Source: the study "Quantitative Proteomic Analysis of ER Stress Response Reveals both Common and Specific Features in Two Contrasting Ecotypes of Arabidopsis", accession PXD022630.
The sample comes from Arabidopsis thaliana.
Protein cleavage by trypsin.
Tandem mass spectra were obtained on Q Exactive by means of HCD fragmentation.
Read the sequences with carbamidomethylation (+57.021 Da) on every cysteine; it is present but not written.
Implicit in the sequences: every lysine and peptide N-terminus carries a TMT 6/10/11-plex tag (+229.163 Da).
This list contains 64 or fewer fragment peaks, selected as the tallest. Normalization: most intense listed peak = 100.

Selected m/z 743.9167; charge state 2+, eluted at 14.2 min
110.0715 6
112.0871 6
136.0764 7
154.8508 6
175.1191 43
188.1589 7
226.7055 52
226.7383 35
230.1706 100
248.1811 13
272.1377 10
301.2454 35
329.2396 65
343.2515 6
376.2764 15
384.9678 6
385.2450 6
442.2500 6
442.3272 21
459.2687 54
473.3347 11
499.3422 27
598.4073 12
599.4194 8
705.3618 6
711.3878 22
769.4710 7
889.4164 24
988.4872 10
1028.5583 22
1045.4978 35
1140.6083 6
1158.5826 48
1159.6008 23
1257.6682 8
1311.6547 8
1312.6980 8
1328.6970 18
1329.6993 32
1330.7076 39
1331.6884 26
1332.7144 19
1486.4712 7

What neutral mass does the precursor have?
Evaluating 2 × (m/z − 1.00728) gives 1485.819 Da.

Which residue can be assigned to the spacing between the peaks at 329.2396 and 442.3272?
The gap is 113.0876, which matches leucine or isoleucine (L/I), residue mass 113.0841.

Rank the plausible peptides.
#1 VIGVGGGGSN(+0.98)AVNR, 0.90

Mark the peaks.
{"immonium R-NH3": 112.0871, "y_1": 175.1191, "tag ion": 230.1706, "y_2-NH3": 272.1377, "a_1": 301.2454, "b_1": 329.2396, "y_4-NH3": 442.2500, "b_2": 442.3272, "y_4": 459.2687, "b_3": 499.3422, "b_4": 598.4073, "b_4 isotope": 599.4194, "b_7": 769.4710, "y_10": 889.4164, "y_11": 988.4872, "b_10": 1028.5583, "y_12": 1045.4978, "y_13-H2O": 1140.6083, "y_13": 1158.5826, "y_13 isotope": 1159.6008, "b_13": 1312.6980}